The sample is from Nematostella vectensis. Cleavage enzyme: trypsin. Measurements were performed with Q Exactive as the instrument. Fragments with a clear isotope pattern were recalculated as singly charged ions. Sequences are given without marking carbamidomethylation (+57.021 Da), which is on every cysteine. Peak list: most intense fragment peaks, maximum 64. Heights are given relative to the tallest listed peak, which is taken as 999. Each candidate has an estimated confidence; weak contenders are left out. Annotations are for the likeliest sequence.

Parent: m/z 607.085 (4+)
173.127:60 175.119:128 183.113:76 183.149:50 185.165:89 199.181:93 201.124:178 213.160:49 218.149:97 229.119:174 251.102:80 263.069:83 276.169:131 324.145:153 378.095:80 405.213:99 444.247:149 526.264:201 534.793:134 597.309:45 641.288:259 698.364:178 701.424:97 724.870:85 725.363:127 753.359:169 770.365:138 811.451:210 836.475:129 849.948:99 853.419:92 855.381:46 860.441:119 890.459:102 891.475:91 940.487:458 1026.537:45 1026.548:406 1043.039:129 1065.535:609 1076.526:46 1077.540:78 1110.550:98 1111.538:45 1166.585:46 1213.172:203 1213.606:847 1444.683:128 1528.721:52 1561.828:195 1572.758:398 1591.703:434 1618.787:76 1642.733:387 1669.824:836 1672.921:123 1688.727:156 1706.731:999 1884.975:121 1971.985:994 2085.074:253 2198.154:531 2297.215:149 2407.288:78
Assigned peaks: y1 (175.119); y2 (276.169); y4 (526.264); y5 (641.288); y13^2 (724.870); y14 (1561.828); y15^2 (849.948); y17 (1884.975); y18 (1971.985); y19 (2085.074); y19^2 (1043.039); y20 (2198.154); y21 (2297.215); b16^2 (836.475)
Best candidate: KVLISGEHLERPAGLAIDYSTR (prob. 99%)
Mods: none
Elemental formula: C107H177N31O33
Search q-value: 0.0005